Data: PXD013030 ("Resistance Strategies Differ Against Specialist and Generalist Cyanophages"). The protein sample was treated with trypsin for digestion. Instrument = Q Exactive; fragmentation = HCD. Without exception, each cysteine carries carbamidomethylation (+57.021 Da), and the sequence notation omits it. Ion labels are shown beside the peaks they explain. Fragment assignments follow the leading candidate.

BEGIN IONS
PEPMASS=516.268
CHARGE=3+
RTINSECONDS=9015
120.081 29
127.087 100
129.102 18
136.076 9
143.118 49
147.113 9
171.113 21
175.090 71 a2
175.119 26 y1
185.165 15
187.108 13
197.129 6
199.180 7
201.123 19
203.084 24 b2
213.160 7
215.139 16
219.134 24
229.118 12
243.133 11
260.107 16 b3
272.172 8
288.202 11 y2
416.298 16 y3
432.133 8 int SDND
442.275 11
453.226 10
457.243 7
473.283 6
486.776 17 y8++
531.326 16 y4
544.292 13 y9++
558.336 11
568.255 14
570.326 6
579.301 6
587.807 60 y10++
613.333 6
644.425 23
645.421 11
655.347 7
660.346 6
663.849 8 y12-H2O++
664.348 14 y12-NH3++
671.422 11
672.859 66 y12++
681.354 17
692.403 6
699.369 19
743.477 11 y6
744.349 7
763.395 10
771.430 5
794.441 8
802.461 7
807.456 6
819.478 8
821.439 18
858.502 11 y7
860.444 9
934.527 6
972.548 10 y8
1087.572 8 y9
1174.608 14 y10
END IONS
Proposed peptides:
* AMGLSDNDVLDKLR [very high, 99%]
Modifications: none
Bonds covered: 11 of 13
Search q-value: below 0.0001
Observed mass: 1545.782 Da
Order not fixed by the main ion series: A1-M2, V9-L10